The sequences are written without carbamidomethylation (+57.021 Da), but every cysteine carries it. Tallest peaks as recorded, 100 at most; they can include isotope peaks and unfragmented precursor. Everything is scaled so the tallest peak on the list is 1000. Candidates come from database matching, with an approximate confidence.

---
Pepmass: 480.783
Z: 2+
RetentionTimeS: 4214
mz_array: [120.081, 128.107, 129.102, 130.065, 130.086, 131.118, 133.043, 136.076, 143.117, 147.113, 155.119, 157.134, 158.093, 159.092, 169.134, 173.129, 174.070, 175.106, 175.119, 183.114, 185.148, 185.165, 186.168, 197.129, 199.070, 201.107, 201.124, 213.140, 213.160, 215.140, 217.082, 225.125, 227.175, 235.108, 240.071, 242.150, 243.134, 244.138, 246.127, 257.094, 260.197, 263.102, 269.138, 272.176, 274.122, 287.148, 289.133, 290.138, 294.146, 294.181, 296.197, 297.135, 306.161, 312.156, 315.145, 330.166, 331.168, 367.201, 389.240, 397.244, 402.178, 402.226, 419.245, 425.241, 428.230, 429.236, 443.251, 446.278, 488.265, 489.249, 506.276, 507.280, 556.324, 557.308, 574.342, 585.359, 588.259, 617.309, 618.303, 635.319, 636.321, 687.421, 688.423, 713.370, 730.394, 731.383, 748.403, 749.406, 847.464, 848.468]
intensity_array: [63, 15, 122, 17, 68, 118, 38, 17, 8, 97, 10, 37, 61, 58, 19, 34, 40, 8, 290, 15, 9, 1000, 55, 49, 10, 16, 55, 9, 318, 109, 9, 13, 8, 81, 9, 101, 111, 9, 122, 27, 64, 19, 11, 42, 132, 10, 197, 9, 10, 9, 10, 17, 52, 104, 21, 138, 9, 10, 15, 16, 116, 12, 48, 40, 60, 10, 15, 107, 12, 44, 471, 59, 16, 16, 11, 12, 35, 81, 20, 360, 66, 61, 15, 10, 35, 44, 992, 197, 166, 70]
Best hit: LVLESLMR (high, 99%)
Mods: none; Monoisotopic mass: 959.5474 Da; Explained intensity: 72%; Bonds covered: 7 of 7; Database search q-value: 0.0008; Source protein: peptidylprolyl isomerase (TDE_1658, Q73M52); Location: 65-72; Species: Treponema denticola; Observed mass: 959.551 Da
Fragment ions: 158.093 y1-NH3, 173.129 internal SL-CO, 175.119 y1, 183.114 internal SL-H2O, 185.165 a2, 186.168 a2 13C, 199.070 internal ES-H2O, 201.124 internal SL, 213.160 b2, 215.140 internal LE-CO, 217.082 internal ES, 225.125 internal LE-H2O, 243.134 internal LE, 244.138 internal LE 13C, 289.133 y2-NH3, 290.138 y2-NH3 13C, 306.161 y2, 312.156 internal LES-H2O, 330.166 internal LES, 331.168 internal LES 13C, 419.245 y3, 429.236 internal VLES, 443.251 internal LESL, 488.265 y4-H2O, 489.249 y4-NH3, 506.276 y4, 507.280 y4 13C, 617.309 y5-H2O, 635.319 y5, 636.321 y5 13C, 730.394 y6-H2O, 731.383 y6-NH3, 748.403 y6, 749.406 y6 13C, 847.464 y7, 848.468 y7 13C

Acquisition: The material is from Treponema denticola ATCC 35405. Protease: trypsin. The instrument in this experiment was Q Exactive; ions were fragmented by HCD.